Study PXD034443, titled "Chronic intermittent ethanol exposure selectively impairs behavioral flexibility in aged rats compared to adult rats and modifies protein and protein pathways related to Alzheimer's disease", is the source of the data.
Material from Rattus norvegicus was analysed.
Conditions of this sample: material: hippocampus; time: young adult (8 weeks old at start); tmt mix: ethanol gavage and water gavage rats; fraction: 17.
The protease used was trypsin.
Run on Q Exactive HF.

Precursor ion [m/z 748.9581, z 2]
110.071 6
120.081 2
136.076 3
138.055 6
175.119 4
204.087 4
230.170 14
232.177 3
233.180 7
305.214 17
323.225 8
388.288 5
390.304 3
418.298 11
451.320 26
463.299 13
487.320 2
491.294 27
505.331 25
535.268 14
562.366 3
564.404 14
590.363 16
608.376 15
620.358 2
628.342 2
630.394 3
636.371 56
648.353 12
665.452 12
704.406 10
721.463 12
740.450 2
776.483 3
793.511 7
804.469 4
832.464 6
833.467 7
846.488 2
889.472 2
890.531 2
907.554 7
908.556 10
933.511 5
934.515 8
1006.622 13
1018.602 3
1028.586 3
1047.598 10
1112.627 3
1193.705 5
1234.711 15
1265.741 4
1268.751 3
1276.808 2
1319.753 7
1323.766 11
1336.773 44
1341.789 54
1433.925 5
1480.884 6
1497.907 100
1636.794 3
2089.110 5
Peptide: (tmtpro)-WVNQTLK(tmtpro)
Confidence in the match: almost certain, 99%
PTMs: a TMTpro tag on the N-terminus and a TMTpro tag on K7; Chemical formula: C57[13C]14H115N13[15N]4O17; Share of listed intensity explained: 26%; Bonds covered: 6 of 6; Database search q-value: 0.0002; Observed mass: 1495.902 Da; Order not shown by the fragments: none
Fragment assignments:
305.214,cleaved tag
451.320,y1
463.299,a1
491.294,b1
562.366,a2
564.404,y2
590.363,b2
665.452,y3
704.406,b3
740.450,precursor-NH3++
776.483,y4-NH3
793.511,y4
804.469,a4
832.464,b4
890.531,y5-NH3
907.554,y5
933.511,b5
1006.622,y6
1028.586,b6-H2O